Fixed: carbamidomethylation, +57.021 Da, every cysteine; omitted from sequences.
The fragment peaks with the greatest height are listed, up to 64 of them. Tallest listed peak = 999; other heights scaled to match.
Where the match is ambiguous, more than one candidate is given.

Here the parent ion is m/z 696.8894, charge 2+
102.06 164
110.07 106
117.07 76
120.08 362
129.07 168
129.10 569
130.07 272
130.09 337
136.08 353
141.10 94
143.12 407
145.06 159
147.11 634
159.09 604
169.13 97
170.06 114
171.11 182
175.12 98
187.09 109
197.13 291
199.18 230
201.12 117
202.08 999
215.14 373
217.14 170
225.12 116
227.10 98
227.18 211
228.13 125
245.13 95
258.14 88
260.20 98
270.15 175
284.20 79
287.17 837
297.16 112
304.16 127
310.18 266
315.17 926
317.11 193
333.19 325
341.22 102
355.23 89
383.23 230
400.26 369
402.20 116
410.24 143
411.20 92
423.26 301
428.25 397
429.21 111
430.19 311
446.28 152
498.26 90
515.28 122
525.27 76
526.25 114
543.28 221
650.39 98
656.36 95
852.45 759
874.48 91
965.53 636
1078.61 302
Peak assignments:
* 147.11 = y1 +K
* 310.18 = y2 +Y
* 423.26 = y3 +L
* 650.39 = y5 +NI
* 852.45 = y7 +SD
* 965.53 = y8 +I
* 1078.61 = y9 +L
* 145.06 = b2 +SG
* 202.08 = b3 +G
* 315.17 = b4 +L
* 428.25 = b5 +L
* 129.10 = y1-H2O
* 130.09 = y1-NH3
* 297.16 = b4-H2O
* 410.24 = b5-H2O
* 117.07 = a2
* 287.17 = a4
* 400.26 = a5
* 143.12 = int(GL-CO)
* 171.11 = int(GL)
* 199.18 = int(LL-CO)
* 201.12 = int(IS)
* 227.18 = int(LL)
* 228.13 = int(NI)
* 284.20 = int(GLL)
* 317.11 = int(SDN)
* 341.22 = int(NIL)
* 430.19 = int(ISDN)
* 136.08 = imm. Y
Sequence: SGGLLISDNILYK (very strong, 99%)
Molecular formula: C63H105N15O20; Precursor mass error: -1.3 ppm; Intensity explained: 64%; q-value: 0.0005; Protein match: tRNA 5-hydroxyuridine methyltransferase (trmR, A3DE62); Protein positions: 150-162; Stretches of unproven order: S1-G2, S7-D8, N9-I10

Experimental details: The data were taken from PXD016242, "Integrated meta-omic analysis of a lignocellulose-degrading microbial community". Sample details: organism: SEM1b microbial consortium (Ruminiclostridium thermocellum, Coprothermobacter proteolyticus, Methanothermobacter thermautotrophicus and others); material: cells from culture; medium: spruce cellulose medium; time: 13 h. enzyme=trypsin. Fragmentation was carried out by HCD, with Q Exactive as the instrument.